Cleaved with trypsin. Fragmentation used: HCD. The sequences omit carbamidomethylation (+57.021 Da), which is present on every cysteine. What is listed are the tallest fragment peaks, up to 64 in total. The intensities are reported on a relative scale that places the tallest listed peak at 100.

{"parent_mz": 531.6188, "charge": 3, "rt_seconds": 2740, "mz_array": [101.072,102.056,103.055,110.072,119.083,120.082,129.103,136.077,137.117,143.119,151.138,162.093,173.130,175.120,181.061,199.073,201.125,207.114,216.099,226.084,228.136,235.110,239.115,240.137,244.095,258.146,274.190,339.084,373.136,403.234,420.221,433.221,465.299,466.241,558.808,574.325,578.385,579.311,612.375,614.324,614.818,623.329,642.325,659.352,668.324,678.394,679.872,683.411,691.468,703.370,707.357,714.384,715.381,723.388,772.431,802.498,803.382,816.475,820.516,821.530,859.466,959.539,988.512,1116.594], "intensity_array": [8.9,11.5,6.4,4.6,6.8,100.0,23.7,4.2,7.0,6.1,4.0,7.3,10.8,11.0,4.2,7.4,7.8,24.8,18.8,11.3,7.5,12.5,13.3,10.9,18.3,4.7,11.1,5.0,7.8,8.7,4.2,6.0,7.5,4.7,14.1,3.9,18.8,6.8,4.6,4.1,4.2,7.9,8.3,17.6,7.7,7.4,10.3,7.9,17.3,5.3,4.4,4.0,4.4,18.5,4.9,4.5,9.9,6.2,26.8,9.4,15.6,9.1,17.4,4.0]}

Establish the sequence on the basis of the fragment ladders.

Precursor at m/z 531.6188 and 3+, hence neutral mass 1591.835 Da.

y series, read from the C-terminus, beginning at water plus a proton (19.018):
y1 175.120: +156.102 = R
y2 274.190: +99.070 = V
y3 403.234: +129.044 = E
y5 659.352: +256.118 = tentatively Q + Q
y6 772.431: +113.079 = L/I
y7 859.466: +87.035 = S
y8 988.512: +129.046 = E
End of the y ladder to MH+: 604.33 = a gap that this step does not resolve

So far the sequence reads [604.33]ESL[256.118]EVR, with masses in place of the unread parts. I and L are not distinguished.

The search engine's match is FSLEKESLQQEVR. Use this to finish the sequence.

604.33 = FSLEK (calculated 604.322)
256.118 = QQ (calculated 256.117)
Total: 1591.821 Da calculated, 1591.835 Da from the precursor.

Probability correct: 99%
Annotation:
Imm-Q 101.072
Imm-E 102.056
Imm-F 120.082
internal-SL-CO 173.130
y1 175.120
internal-SL 201.125
a2 207.114
b2 235.110
internal-EK-H2O 240.137
internal-EK 258.146
y2 274.190
y3 403.234
y9(2+) 558.808
y10-H2O(2+) 614.324
y10-NH3(2+) 614.818
y10(2+) 623.329
y5-NH3 642.325
y5 659.352
y11(2+) 679.872
y12-H2O(2+) 714.384
y12(2+) 723.388
y6 772.431
y7 859.466
y8 988.512